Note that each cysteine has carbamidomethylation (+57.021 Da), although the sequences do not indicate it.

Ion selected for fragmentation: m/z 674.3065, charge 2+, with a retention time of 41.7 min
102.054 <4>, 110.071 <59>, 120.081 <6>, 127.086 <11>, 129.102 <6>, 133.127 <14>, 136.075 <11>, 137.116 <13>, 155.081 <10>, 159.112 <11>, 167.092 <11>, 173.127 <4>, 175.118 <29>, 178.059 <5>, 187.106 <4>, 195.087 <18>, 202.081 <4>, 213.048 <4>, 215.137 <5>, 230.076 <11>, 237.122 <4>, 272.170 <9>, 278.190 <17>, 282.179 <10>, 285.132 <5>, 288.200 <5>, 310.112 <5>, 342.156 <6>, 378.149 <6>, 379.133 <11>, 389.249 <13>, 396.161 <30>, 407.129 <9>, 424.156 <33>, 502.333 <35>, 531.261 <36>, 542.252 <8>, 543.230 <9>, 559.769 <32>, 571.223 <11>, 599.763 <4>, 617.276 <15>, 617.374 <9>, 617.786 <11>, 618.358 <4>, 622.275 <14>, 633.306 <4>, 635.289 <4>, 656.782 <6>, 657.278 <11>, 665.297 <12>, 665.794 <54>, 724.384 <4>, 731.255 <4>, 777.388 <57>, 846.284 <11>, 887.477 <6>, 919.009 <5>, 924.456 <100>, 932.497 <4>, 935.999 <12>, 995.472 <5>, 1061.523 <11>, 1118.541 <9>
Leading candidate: NDGHFCDITIR 0.99
Precursor mass error: -3.9 ppm; Intensity explained: 70%; Bonds covered: 9 of 10; Source protein: Zinc finger and BTB domain-containing protein 44 (ZBTB44, Q8NCP5); Location: 26-36; Neutral mass: 1346.598 Da; Order not shown by the fragments: N1-D2
Peak annotations:
175.118 → y1
288.200 → y2
389.249 → y3
502.333 → y4
777.388 → y6
924.456 → y7
1061.523 → y8
531.261 → y8++
1118.541 → y9
559.769 → y9++
230.076 → b2
424.156 → b4
571.223 → b5
731.255 → b6
846.284 → b7
213.048 → b2-NH3
407.129 → b4-NH3
202.081 → a2
396.161 → a4
543.230 → a5
665.297 → prec-H2O++
665.794 → prec-NH3++
167.092 → internal-GH-CO
195.087 → internal-GH
215.137 → internal-IT
285.132 → internal-HF
310.112 → internal-DGH
342.156 → internal-GHF
110.071 → imm H
120.081 → imm F

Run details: Species: Homo sapiens. Experimental condition: extract: whole proteome; method: triplex SILAC (light/medium/heavy), basic reversed-phase fractionation, Q Exactive; silac mix: light lenalidomide 1 uM, medium lenalidomide 10 uM, heavy DMSO; fraction: 19. Proteins were proteolysed with trypsin. For these spectra the fragmentation method was HCD.